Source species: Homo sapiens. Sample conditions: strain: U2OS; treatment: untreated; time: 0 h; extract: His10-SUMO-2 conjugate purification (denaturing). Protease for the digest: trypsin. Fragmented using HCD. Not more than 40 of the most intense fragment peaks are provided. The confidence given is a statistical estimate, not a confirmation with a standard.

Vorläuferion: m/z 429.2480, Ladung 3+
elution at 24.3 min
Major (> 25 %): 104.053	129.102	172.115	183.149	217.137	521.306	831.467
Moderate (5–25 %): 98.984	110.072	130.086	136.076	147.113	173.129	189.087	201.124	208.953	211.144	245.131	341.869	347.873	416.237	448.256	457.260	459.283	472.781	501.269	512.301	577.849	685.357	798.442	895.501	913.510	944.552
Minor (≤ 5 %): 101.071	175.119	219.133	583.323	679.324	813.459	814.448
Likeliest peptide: MLPLSERPSKK (prob. 99%)
Mods: none; Elemental formula: C56H100N16O16S; Precursor error: -0.2 ppm; Matched intensity: 75%; Bond coverage: 5 of 10; Organism: Homo sapiens; Order not fixed by the main ion series: S5-K10
Interpreted peaks: 104.053 Imm-M, 129.102 y1-H2O, 130.086 y1-NH3, 147.113 y1, 173.129 LS-CO internal, 183.149 LP-CO internal, 201.124 LS internal, 211.144 LP internal, 217.137 a2, 245.131 b2, 347.873 y9^3, 416.237 y7^2, 472.781 y8^2, 512.301 y9-H2O^2, 521.306 y9^2, 577.849 y10^2, 583.323 PLSER internal, 813.459 y7-H2O, 814.448 y7-NH3, 831.467 y7, 944.552 y8